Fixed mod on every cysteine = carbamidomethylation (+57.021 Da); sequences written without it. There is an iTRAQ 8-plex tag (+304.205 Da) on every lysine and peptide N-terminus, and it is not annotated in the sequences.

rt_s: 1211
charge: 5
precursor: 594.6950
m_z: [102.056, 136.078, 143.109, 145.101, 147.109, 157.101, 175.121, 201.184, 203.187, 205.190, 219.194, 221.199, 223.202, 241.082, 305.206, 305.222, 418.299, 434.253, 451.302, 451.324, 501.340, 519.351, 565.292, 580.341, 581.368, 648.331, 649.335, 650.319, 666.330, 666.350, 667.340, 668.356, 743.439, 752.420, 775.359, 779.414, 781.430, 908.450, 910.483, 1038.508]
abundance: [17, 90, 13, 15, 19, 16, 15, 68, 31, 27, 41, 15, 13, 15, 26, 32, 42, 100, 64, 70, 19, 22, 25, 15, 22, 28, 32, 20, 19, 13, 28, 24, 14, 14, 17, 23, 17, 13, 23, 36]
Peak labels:
ion	m/z
y1	175.121
y6	775.359
b1	418.299
b2	519.351
b4	779.414
b2-H2O	501.340
imm E	102.056
Assignment: ITMETSSETFESKDDEVQER
Estimated confidence: 90%
Theoretical neutral mass: 2968.4433 Da
Protein's organism: Arachis hypogaea
Neutral mass: 2968.439 Da
Residues whose order the peaks leave open: M3-E4, T5-D14, D15-E19

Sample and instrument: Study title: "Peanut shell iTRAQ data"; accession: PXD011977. The sample was taken from Arachis hypogaea. Conditions of this sample: run type: fraction series; material: shell; extract: high-pH reversed-phase peptide fraction; itraq channels: mixed treatment conditions. The peptides come from proteins digested with trypsin. MS instrument: TripleTOF 5600.